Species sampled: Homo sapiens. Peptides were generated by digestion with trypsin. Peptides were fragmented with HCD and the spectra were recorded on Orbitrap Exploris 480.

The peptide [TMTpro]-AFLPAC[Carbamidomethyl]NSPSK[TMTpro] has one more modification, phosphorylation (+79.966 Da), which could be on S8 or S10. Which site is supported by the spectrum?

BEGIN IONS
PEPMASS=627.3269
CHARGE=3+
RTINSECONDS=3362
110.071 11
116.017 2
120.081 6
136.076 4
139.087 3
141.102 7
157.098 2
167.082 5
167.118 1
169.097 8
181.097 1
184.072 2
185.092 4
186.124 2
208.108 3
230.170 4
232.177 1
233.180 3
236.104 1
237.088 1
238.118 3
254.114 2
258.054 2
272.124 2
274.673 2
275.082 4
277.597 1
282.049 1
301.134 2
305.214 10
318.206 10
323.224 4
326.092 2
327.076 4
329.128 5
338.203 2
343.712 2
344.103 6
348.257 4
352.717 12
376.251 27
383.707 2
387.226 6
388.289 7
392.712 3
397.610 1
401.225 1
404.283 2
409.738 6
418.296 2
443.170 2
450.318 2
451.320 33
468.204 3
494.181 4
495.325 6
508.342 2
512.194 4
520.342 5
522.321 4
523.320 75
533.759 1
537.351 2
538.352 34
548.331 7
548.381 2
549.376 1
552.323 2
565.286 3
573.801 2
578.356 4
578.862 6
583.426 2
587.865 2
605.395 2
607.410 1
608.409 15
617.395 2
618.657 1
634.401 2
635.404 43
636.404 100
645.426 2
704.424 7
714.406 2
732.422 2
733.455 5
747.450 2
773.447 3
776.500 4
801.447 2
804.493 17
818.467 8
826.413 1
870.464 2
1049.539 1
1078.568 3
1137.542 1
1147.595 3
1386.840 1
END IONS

The peptide is [TMTpro]-AFLPAC[Carbamidomethyl]NS[Phospho]PSK[TMTpro], with the modification on S8. What is seen for y3++ at 318.206, y2 at 538.352 and y3 at 635.404 fits S8 and does not fit S10.

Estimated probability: 99%
Fragment annotation:
120.081,imm F
141.102,internal-PA-CO
157.098,internal-PS-CO
167.082,internal-PS-H2O
169.097,internal-PA
185.092,internal-PS
275.082,internal-C[Carbamidomethyl]N
282.049,internal-NS[Phospho]
305.214,cleaved tag
318.206,y3++
329.128,internal-PAC[Carbamidomethyl]
348.257,a1
352.717,y4-H3PO4++
376.251,b1
409.738,y5-H3PO4++
443.170,internal-PAC[Carbamidomethyl]N
451.320,y1
495.325,a2
520.342,y2-H2O
523.320,b2
538.352,y2
573.801,y8-H3PO4++
608.409,a3
617.395,y3-H2O
635.404,y3
636.404,b3
704.424,y4-H3PO4
733.455,b4
776.500,a5
804.493,b5
818.467,y5-H3PO4
1049.539,y7-H3PO4
1078.568,b7
1147.595,b8-H3PO4